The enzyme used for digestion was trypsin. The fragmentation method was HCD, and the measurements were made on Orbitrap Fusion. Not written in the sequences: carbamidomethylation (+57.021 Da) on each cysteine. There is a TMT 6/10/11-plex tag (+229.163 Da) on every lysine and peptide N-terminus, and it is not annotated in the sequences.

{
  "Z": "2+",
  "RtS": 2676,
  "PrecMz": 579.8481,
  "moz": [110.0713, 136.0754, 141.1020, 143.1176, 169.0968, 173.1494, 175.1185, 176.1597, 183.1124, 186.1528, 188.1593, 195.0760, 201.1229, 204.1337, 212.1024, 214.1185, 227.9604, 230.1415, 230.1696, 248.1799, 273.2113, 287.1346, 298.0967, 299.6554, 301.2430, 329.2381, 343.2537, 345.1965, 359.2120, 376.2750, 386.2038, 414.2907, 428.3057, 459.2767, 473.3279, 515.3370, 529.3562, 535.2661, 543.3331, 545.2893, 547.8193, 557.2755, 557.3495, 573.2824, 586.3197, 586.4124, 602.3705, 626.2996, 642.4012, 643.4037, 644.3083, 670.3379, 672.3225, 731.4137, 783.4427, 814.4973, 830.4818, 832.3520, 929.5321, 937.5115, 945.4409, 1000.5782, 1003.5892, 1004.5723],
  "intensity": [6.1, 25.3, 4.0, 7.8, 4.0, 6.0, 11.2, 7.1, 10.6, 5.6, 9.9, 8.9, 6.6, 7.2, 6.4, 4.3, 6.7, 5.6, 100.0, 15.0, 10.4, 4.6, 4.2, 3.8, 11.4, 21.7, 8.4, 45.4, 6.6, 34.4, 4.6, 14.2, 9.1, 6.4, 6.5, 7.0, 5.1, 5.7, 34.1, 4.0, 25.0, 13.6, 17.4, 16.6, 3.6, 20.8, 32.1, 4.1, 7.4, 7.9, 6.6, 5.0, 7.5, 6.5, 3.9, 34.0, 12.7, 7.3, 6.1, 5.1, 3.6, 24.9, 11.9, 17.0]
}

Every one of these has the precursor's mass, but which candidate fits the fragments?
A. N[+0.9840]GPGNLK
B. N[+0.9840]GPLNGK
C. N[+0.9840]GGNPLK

Which one? C, N[+0.9840]GGNPLK. b and y ion matches: 4 for A, 3 for B and 6 for C.

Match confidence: high
Ion assignments:
mz,ion
230.1696,tag ion
345.1965,b1
376.2750,y1
814.4973,y6
586.4124,y3
573.2824,b4
670.3379,b5
545.2893,a4